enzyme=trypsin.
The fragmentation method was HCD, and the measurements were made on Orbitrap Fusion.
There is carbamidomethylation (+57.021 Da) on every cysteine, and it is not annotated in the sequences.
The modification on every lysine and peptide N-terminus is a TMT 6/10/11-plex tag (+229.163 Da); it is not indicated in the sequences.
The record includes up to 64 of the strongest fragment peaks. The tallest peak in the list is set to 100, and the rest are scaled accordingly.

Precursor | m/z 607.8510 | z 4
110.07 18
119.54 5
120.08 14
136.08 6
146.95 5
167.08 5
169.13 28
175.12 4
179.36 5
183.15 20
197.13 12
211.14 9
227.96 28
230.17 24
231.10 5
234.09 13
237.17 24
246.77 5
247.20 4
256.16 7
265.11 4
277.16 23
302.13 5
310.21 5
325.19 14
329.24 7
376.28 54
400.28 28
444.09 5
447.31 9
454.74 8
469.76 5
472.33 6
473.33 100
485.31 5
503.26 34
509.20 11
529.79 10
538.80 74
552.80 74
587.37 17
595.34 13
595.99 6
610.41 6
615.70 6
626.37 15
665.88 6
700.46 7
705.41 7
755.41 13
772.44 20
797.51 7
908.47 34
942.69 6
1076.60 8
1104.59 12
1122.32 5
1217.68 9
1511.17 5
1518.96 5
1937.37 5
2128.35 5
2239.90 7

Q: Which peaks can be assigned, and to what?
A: y(1) +K at 376.28, y(2) +P at 473.33, y(2)++ at 237.17, y(3) +N at 587.37, y(4) +L at 700.46, y(5) +P at 797.51, b(1) +V at 329.24, b(2) +A at 400.28, b(4) +PE at 626.37, b(5) +E at 755.41, b(6) +H[Oxidation] at 908.47, b(6)++ at 454.74, b(7)++ +P at 503.26, b(8) +V at 1104.59, b(8)++ at 552.80, b(9) +L at 1217.68, b(10)++ +L at 665.88, a(8) at 1076.60, internal-PV-CO at 169.13, internal-PL-CO at 183.15, internal-PV at 197.13, internal-PL at 211.14, internal-TE at 231.10, internal-TEA at 302.13, internal-PVL at 310.21, internal-PLN at 325.19, internal-PEEH[Oxidation] at 509.20, Imm-H at 110.07, cleaved tag at 230.17

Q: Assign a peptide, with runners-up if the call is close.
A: VAPEEH[Oxidation]PVLLTEAPLNPK
Conf.: probable, 90%

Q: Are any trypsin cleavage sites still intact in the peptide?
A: The peptide contains none.

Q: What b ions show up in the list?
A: b1, b2, b4, b5, b6, b7, b8, b9 and b10.

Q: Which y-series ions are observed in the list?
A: y1, y2, y3, y4 and y5.

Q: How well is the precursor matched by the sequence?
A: Expected m/z 607.8518; deviation -1.2 ppm.